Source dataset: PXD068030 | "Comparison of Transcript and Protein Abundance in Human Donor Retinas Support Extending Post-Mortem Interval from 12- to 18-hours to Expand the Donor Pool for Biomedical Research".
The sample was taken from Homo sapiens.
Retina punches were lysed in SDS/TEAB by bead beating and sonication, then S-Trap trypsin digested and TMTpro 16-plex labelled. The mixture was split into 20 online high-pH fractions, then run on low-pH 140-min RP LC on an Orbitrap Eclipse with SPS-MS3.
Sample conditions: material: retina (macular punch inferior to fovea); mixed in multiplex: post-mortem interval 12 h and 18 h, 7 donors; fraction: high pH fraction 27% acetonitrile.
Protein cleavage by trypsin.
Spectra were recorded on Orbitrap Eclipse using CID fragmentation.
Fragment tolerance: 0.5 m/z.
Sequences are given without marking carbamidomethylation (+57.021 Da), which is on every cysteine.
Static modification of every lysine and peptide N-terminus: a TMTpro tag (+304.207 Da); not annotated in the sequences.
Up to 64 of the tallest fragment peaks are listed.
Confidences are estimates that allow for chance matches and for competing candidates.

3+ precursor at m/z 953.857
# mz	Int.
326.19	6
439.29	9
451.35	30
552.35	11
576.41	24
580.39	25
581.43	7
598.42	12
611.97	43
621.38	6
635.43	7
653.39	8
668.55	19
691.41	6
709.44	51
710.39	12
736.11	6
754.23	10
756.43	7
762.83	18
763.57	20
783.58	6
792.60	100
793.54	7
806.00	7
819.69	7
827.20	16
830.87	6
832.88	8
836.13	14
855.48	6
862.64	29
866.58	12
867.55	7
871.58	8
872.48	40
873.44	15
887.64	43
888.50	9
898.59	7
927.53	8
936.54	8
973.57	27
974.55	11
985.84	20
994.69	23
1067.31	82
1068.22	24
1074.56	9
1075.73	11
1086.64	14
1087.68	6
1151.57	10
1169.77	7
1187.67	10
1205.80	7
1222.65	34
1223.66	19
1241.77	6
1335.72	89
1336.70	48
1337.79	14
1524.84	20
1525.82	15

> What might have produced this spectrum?
* DLFGEVDAALPLDILTYEEK (99%)

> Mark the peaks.
451.35 (y1); 576.41 (b8++); 580.39 (y2); 581.43 (y2 isotope); 611.97 (b9++); 668.55 (b10++); 691.41 (y3-H2O); 709.44 (y3); 710.39 (y3 isotope); 762.83 (y10++); 819.69 (y11++); 830.87 (b13++); 866.58 (b5); 867.55 (b5 isotope); 872.48 (y4); 873.44 (y4 isotope); 887.64 (b14++); 973.57 (y5); 974.55 (y5 isotope); 985.84 (b16-H2O++); 994.69 (b16++); 1067.31 (b17-H2O++); 1086.64 (y6); 1087.68 (y6 isotope); 1151.57 (b8); 1222.65 (b9); 1223.66 (b9 isotope); 1335.72 (b10); 1336.70 (b10 isotope); 1524.84 (y10); 1525.82 (y10 isotope)